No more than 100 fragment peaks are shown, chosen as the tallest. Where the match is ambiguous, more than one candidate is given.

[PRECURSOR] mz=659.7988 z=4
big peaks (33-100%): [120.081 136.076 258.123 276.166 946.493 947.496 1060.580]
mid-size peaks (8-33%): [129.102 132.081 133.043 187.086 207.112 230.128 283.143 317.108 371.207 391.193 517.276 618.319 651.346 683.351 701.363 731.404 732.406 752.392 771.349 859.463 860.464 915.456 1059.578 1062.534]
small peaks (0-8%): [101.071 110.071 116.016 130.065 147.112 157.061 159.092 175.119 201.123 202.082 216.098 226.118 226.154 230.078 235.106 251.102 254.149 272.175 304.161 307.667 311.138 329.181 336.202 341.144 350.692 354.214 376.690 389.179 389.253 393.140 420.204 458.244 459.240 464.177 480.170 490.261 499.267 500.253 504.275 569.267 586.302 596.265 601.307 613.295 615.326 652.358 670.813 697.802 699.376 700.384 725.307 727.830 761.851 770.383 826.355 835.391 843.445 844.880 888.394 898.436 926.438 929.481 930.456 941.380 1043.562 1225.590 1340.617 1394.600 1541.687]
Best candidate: KPQYPSC(cam)SFSNDYFYTFDNKK 0.99
Mods: carbamidomethylation on C7 | Formula: C121H166N28O37S | Theoretical neutral mass: 2635.1689 Da | Error: -1.1 ppm | Intensity explained: 32% | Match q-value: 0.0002 | Neutral mass: 2635.166 Da | Order not fixed by the main ion series: K1-P2, N19-K20
Identified fragments:
ion	m/z
imm Q	101.071
imm F	120.081
y1-H2O	129.102
imm C(cam)	133.043
imm Y	136.076
y1	147.112
b2	226.154
b5²⁺	307.667
int(SND)	317.108
b3-H2O	336.202
b3	354.214
int(PQY)	389.179
y3	389.253
int(NDY)	393.140
int(FSND)	464.177
int(SNDY)	480.170
b4-H2O	499.267
b4-NH3	500.253
y4	504.275
b4	517.276
y9²⁺	613.295
y5	651.346
y10²⁺	670.813
b6-H2O	683.351
b6	701.363
y11²⁺	727.830
y6	752.392
y12²⁺	771.349
y13²⁺	844.880
y14²⁺	888.394
y7-NH3	898.436
y7	915.456
y8	1062.534
y9	1225.590
y10	1340.617
y12	1541.687
Further peaks fit a co-eluting peptide: AWISQLQVDTR [z=2] - y1 175.119, b2 258.123, y2 276.166, b3 371.207, y3 391.193, y4 490.261, b5 586.302, y5 618.319, y6 731.404, y7 859.463, y8 946.493, y9 1059.578

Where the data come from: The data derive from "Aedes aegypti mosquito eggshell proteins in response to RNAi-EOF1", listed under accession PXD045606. Source species: Aedes aegypti aegypti. Experimental condition: material: eggshell from mature ovarian follicles; extract: 6 M guanidine hydrochloride extraction, gel band; time: 4 days after blood meal. Cleavage enzyme: trypsin. Acquired on Q Exactive Plus.